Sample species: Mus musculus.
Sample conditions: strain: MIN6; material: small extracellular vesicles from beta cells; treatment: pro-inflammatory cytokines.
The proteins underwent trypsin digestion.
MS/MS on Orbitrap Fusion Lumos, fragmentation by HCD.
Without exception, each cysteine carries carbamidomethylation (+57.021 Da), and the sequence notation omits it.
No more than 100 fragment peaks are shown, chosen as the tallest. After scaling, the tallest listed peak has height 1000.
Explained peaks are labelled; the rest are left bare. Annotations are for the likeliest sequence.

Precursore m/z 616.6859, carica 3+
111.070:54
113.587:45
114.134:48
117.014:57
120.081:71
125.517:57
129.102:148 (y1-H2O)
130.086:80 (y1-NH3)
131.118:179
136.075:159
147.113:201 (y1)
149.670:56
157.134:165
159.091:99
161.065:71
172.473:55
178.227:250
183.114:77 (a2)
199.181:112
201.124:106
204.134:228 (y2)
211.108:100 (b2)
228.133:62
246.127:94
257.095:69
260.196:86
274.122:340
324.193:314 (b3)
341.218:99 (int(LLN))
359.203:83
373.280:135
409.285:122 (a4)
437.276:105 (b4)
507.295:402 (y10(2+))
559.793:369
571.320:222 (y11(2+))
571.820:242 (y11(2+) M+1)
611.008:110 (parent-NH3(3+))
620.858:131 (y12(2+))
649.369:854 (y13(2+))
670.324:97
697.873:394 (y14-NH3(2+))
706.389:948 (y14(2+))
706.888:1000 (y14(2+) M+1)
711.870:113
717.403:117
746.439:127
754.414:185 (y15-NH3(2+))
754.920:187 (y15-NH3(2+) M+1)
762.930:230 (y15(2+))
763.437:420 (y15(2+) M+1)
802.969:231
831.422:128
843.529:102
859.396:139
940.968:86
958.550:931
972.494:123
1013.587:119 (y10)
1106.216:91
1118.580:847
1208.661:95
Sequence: (pyro)-QVLLNGVQPSRADALVGK
Posterior probability: 0.99
PTMs: cyclisation to pyroglutamate on the N-terminus
Elemental formula: C81H138N24O25
Theoretical neutral mass: 1847.0265 Da
Mass error: +5.1 ppm
Matched intensity: 53%
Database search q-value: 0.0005
Measured neutral mass: 1847.036 Da
Stretches of unproven order: Q1-V2, P9-V16